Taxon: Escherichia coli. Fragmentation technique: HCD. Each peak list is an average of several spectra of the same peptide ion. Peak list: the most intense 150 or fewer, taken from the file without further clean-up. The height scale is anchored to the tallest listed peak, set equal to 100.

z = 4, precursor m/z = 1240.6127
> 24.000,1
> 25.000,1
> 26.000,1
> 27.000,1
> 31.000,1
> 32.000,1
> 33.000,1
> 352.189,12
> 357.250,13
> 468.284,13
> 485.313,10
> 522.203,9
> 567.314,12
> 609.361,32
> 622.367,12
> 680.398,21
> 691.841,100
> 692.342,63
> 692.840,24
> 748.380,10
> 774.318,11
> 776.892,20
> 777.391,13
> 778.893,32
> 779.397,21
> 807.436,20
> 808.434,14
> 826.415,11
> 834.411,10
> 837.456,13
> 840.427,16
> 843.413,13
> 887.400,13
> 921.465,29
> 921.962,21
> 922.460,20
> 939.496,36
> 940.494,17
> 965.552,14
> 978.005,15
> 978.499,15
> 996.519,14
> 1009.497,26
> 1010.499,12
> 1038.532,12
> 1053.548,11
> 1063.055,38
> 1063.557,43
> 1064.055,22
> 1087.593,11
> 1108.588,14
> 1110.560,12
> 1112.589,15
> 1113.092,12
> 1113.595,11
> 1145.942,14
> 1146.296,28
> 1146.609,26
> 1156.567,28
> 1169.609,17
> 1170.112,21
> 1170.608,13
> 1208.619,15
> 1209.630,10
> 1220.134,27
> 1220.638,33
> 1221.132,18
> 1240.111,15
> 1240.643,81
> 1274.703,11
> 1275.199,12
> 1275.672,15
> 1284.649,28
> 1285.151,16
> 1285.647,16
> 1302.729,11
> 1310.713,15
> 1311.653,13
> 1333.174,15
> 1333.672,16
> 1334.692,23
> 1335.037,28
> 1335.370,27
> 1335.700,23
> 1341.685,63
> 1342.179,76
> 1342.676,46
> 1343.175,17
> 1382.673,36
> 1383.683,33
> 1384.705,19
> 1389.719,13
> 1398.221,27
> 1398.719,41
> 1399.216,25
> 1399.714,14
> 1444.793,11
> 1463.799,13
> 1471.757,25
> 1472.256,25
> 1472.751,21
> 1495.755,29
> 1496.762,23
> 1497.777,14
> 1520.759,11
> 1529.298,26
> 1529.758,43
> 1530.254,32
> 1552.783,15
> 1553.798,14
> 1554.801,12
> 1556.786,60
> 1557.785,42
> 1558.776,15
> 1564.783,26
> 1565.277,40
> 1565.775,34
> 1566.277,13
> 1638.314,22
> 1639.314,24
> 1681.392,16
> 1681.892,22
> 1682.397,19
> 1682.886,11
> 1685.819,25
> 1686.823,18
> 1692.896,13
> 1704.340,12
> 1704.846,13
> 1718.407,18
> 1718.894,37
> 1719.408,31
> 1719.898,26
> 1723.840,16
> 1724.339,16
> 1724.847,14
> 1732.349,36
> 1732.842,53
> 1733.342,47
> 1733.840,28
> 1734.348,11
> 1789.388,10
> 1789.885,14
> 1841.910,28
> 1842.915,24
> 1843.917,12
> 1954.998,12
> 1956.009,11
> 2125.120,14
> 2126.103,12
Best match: LPDAVIAC(+57.02)VGGGSNAIGMFADFIN(+0.98)ETNVGLIGVEPGGHGIETGEHGAPLK (confidence 90%); else LPDAVIAC(+57.02)VGGGSNAIGMFADFINETN(+0.98)VGLIGVEPGGHGIETGEHGAPLK (confidence 5%)
Positional isomers that this scan does not fully resolve.
Modified residues: carbamidomethylation on C8 and deamidation on N24; Chemical formula: C217H340N58O71S2; Matched intensity: 46%; Backbone bonds with an ion: 25 of 49; Source protein: Tryptophan synthase beta chain (trpB, P0A879); Order not fixed by the main ion series: L1-I6, S13-A15, M18-A20, D21-N24, G29-L30, G32-V33, P35-H38, G39-I40, E41-E44, G46-A47, P48-K50
Annotation for the first candidate:
357.250,y_3
468.284,y_5-NH3
485.313,y_5
567.314,internal PDAVIA
609.361,b_6
622.367,y_6
680.398,b_7
778.893,y_16 2+
779.397,y_16 2+ isotope
834.411,y_17-H2O 2+
840.427,b_8
843.413,y_17 2+
921.465,y_19 2+
921.962,y_19 2+ isotope
922.460,y_19 2+ 2nd isotope
939.496,b_9
940.494,b_9 isotope
978.005,y_20 2+
978.499,y_20 2+ isotope
996.519,b_10
1038.532,y_10
1053.548,b_11
1063.055,y_22 2+
1063.557,y_22 2+ isotope
1064.055,y_22 2+ 2nd isotope
1110.560,b_12
1112.589,y_23 2+
1113.092,y_23 2+ isotope
1113.595,y_23 2+ 2nd isotope
1169.609,y_24 2+
1170.112,y_24 2+ isotope
1170.608,y_24 2+ 2nd isotope
1208.619,y_12
1209.630,y_12 isotope
1220.134,y_25 2+
1220.638,y_25 2+ isotope
1221.132,y_25 2+ 2nd isotope
1284.649,y_26 2+
1285.151,y_26 2+ isotope
1285.647,y_26 2+ 2nd isotope
1333.174,y_27-H2O 2+
1333.672,y_27-H2O 2+ isotope
1382.673,b_15
1383.683,b_15 isotope
1384.705,y_14-H2O
1389.719,y_28-H2O 2+
1495.755,b_16
1496.762,b_16 isotope
1497.777,b_16 2nd isotope
1520.759,y_30-H2O 2+
1529.758,y_30 2+
1530.254,y_30 2+ isotope
1552.783,b_17
1553.798,b_17 isotope
1554.801,b_17 2nd isotope
1556.786,y_16
1557.785,y_16 isotope
1558.776,y_16 2nd isotope
1685.819,y_17
1686.823,y_17 isotope
1704.340,y_33 2+
1704.846,y_33 2+ isotope
1723.840,y_34-H2O 2+
1724.339,y_34-H2O 2+ isotope
1724.847,y_34-H2O 2+ 2nd isotope
1789.388,y_35 2+
1789.885,y_35 2+ isotope
1841.910,y_19
1842.915,y_19 isotope
1843.917,y_19 2nd isotope
1954.998,y_20
1956.009,y_20 isotope
2125.120,y_22
2126.103,y_22 isotope